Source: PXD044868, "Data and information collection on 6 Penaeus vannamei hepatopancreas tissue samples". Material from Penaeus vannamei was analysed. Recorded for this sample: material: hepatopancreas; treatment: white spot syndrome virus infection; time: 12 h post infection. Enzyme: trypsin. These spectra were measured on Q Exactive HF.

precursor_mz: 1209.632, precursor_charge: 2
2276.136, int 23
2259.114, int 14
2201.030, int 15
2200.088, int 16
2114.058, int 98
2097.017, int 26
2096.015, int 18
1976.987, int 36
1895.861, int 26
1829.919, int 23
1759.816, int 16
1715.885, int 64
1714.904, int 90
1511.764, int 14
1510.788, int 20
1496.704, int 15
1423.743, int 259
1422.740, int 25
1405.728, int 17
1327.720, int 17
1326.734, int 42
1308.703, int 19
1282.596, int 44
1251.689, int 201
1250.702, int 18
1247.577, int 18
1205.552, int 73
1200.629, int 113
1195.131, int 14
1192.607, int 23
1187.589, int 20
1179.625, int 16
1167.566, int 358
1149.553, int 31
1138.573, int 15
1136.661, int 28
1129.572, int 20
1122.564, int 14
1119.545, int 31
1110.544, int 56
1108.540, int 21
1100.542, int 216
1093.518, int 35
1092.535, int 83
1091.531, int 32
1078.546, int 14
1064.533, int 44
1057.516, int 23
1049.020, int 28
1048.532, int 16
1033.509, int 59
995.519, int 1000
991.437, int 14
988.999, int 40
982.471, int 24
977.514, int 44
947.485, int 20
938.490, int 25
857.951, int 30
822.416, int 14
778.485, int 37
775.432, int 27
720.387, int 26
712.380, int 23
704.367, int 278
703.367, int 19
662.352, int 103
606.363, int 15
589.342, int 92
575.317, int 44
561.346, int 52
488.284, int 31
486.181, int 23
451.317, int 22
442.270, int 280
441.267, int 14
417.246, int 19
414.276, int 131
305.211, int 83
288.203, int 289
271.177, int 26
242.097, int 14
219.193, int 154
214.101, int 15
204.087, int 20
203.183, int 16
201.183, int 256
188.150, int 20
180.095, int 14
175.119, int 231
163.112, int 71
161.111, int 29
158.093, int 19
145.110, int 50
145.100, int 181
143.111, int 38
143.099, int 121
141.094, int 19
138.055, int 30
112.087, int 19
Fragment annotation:
y(1) +R	175.119
y(2) +L	288.203
y(3) +E	417.246
y(4) +A	488.284
y(5) +S	575.317
y(6) +S	662.352
y(7) +I	775.432
y(8) +Y	938.490
y(9) +G	995.519
y(10) +N(+0.98)	1110.544
y(11) +G	1167.566
y(12) +D	1282.596
y(13) +K(+304.21)	1714.904
y(13)^2+	857.951
y(14) +D	1829.919
y(15) +F	1976.987
y(15)^2+	988.999
b(1) +(+304.21)-H	442.270
b(2) +F	589.342
b(3) +D	704.367
b(4) +K(+304.21)	1136.661
b(5) +D	1251.689
b(7) +GN(+0.98)	1423.743
b(9)^2+ +GY	822.416
b(15)^2+	1122.564
y(1)-NH3	158.093
y(2)-NH3	271.177
y(9)-H2O	977.514
y(10)-H2O	1092.535
y(10)-NH3	1093.518
y(11)-H2O	1149.553
b(7)-H2O	1405.728
b(14)-NH3^2+	1057.516
a(1)	414.276
a(2)	561.346
p-H2O^2+	1200.629
internal-DK(+304.21)DG	720.387
imm(R-NH3)	112.087
tag ion	305.211
Interpretation: (+304.21)-HFDK(+304.21)DGN(+0.98)GYISSAELR
Match confidence: 0.99
Modified residues: an iTRAQ 8-plex tag on the N-terminus, an iTRAQ 8-plex tag on K4 and deamidation on N7
Matched intensity: 64%
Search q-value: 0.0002
Taxon: Penaeus vannamei